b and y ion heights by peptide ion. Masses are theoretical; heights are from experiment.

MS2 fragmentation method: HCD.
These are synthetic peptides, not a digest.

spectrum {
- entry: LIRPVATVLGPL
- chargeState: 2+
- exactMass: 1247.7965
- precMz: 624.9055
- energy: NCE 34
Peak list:
• 132.1019 / 50 (y1)
• 227.1754 / 20 (b2)
• 229.1547 / 1000 (y2)
• 286.1761 / 390 (y3)
• 376.2449 / 30 (b7^2+)
• 383.2765 / 90 (b3)
• 399.2602 / 70 (y4)
• 425.7791 / 30 (b8^2+)
• 510.8318 / 10 (b10^2+)
• 579.3977 / 30 (b5)
• 650.4348 / 90 (b6)
• 751.4825 / 160 (b7)
• 850.5509 / 330 (b8)
• 866.5346 / 10 (y9)
• 963.6349 / 450 (b9)
• 1020.6564 / 750 (b10)
}

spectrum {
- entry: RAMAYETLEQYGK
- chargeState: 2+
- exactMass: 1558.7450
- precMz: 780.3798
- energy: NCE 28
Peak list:
• 147.1128 / 330 (y1)
• 204.1343 / 1000 (y2)
• 359.1860 / 30 (b3)
• 367.1976 / 970 (y3)
• 412.1920 / 50 (b7^2+)
• 430.2231 / 110 (b4)
• 468.7340 / 150 (b8^2+)
• 495.2562 / 440 (y4)
• 533.2553 / 220 (b9^2+)
• 593.2864 / 200 (b5)
• 597.2846 / 130 (b10^2+)
• 624.2988 / 210 (y5)
• 678.8163 / 130 (b11^2+)
• 707.3270 / 40 (b12^2+)
• 722.3290 / 360 (b6)
• 737.3828 / 40 (y6)
• 823.3767 / 380 (b7)
• 838.4305 / 150 (y7)
• 936.4608 / 510 (b8)
• 967.4731 / 80 (y8)
• 1065.5034 / 1000 (b9)
• 1130.5364 / 30 (y9)
• 1193.5619 / 950 (b10)
• 1356.6252 / 480 (b11)
• 1413.6467 / 240 (b12)
}

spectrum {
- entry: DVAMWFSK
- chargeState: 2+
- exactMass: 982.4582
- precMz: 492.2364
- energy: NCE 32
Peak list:
• 147.1128 / 70 (y1)
• 215.1026 / 520 (b2)
• 234.1448 / 250 (y2)
• 286.1397 / 150 (b3)
• 381.2133 / 340 (y3)
• 567.2925 / 330 (y4)
• 698.3331 / 250 (y5)
• 769.3702 / 1000 (y6)
}

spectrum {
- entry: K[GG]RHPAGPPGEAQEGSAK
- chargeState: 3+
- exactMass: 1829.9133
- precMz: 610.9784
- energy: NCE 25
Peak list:
• 147.1128 / 40 (y1)
• 218.1499 / 30 (y2)
• 268.6562 / 30 (b3^2+)
• 305.1819 / 20 (y3)
• 317.1826 / 40 (b4^2+)
• 352.7012 / 540 (b5^2+)
• 362.2034 / 70 (y4)
• 381.2119 / 440 (b6^2+)
• 399.2463 / 50 (b2)
• 429.7383 / 650 (b7^2+)
• 478.2647 / 70 (b8^2+)
• 487.2329 / 60 (y10^2+)
• 491.2460 / 40 (y5)
• 506.7754 / 80 (b9^2+)
• 535.7593 / 1000 (y11^2+)
• 536.3052 / 370 (b3)
• 564.2700 / 440 (y12^2+)
• 571.2967 / 190 (b10^2+)
• 599.7886 / 20 (y13^2+)
• 619.3046 / 50 (y6)
• 648.3149 / 750 (y14^2+)
• 670.8445 / 60 (b12^2+)
• 690.3417 / 100 (y7)
• 704.3951 / 380 (b5)
• 716.8444 / 70 (y15^2+)
• 735.3658 / 120 (b13^2+)
• 761.4165 / 600 (b6)
• 763.8766 / 20 (b14^2+)
• 807.3926 / 50 (b15^2+)
• 819.3843 / 50 (y8)
• 842.9111 / 110 (b16^2+)
• 876.4058 / 110 (y9)
• 973.4585 / 740 (y10)
• 1070.5112 / 100 (y11)
• 1127.5327 / 330 (y12)
• 1198.5698 / 30 (y13)
}

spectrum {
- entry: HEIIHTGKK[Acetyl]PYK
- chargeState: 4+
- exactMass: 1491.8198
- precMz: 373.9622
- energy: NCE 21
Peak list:
• 147.1128 / 280 (y1)
• 204.1181 / 70 (y3^2+)
• 267.1088 / 210 (b2)
• 289.1708 / 200 (y4^2+)
• 310.1761 / 190 (y2)
• 315.6715 / 410 (b5^2+)
• 334.1907 / 320 (y8^3+)
• 362.8733 / 1000 (b9^3+)
• 366.1954 / 80 (b6^2+)
• 380.1928 / 240 (b3)
• 381.7291 / 150 (y6^2+)
• 395.2242 / 50 (b10^3+)
• 407.2289 / 780 (y3)
• 432.2529 / 780 (y7^2+)
• 449.5787 / 410 (b11^3+)
• 452.5942 / 50 (y11^3+)
• 458.7536 / 340 (b8^2+)
• 493.2769 / 470 (b4)
• 500.7823 / 260 (y8^2+)
• 543.8063 / 80 (b9^2+)
• 577.3344 / 130 (y4)
}

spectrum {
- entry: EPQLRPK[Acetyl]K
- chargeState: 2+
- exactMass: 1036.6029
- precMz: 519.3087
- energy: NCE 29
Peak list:
• 147.1128 / 360 (y1)
• 227.1026 / 20 (b2)
• 317.2183 / 110 (y2)
• 406.2610 / 190 (y6^2+)
• 414.2711 / 510 (y3)
• 454.7874 / 1000 (y7^2+)
• 570.3722 / 440 (y4)
• 624.3464 / 110 (b5)
• 683.4563 / 350 (y5)
• 811.5148 / 270 (y6)
• 891.5047 / 180 (b7)
}

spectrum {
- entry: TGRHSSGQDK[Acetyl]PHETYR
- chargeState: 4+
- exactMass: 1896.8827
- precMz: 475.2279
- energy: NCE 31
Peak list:
• 158.0924 / 20 (b3^2+)
• 159.0764 / 30 (b2)
• 175.1190 / 130 (y1)
• 226.6219 / 250 (b4^2+)
• 270.1379 / 370 (b5^2+)
• 313.6539 / 120 (b6^2+)
• 315.1775 / 180 (b3)
• 338.1823 / 30 (y2)
• 342.1646 / 80 (b7^2+)
• 353.1694 / 210 (y5^2+)
• 401.6957 / 410 (y6^2+)
• 406.1939 / 80 (b8^2+)
• 439.2299 / 320 (y3)
• 444.2131 / 50 (b12^3+)
• 452.2365 / 400 (b4)
• 463.7074 / 210 (b9^2+)
• 486.7485 / 290 (y7^2+)
• 539.2685 / 70 (b5)
• 544.2620 / 380 (y8^2+)
• 548.7601 / 100 (b10^2+)
• 568.2725 / 530 (y4)
• 575.2643 / 20 (b15^3+)
• 580.6118 / 40 (y14^3+)
• 599.6190 / 350 (y15^3+)
• 608.2913 / 80 (y9^2+)
• 626.3005 / 30 (b6)
• 636.8020 / 480 (y10^2+)
• 680.3180 / 200 (y11^2+)
• 683.3220 / 70 (b7)
• 705.3315 / 290 (y5)
• 723.8340 / 40 (y12^2+)
• 802.3842 / 1000 (y6)
• 926.4075 / 40 (b9)
• 972.4897 / 90 (y7)
• 1087.5167 / 110 (y8)
}